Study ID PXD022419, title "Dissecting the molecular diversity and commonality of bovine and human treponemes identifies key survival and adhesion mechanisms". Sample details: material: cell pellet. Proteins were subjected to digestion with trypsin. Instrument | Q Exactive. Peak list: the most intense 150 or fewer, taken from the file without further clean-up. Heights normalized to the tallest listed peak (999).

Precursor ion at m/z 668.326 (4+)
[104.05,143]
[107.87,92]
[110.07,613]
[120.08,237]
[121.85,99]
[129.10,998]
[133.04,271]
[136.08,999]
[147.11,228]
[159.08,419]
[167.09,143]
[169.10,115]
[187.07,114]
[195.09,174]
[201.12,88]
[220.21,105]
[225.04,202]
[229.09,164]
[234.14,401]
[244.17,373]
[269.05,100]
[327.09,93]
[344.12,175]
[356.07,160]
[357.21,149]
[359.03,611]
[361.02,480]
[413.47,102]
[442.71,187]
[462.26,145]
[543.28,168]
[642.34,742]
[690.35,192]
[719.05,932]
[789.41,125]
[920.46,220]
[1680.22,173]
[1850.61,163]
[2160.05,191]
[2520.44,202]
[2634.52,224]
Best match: DAVKEVPAC(cam)YYGHFLMVNNDISK (fairly high, 90%)
PTMs: carbamidomethylation on C9 | Formula: C119H180N30O36S2 | Monoisotopic mass: 2669.2618 Da | Intensity explained: 59% | From protein: ABC transporter substrate-binding protein (HMPREF9195_00521, A0AA87NSU5) | Measured neutral mass: 2669.275 Da
Fragment ions: imm. M 104.05, imm. H 110.07, imm. F 120.08, y_1-H2O 129.10, imm. C(cam) 133.04, imm. Y 136.08, y_1 147.11, a_2 159.08, GH-CO internal 167.09, PA internal 169.10, b_2 187.07, GH internal 195.09, IS internal 201.12, NN internal 229.09, y_2 234.14, NND internal 344.12, VKE internal 357.21, y_4 462.26, b_5 543.28, b_6 642.34, y_6 690.35, y_7 789.41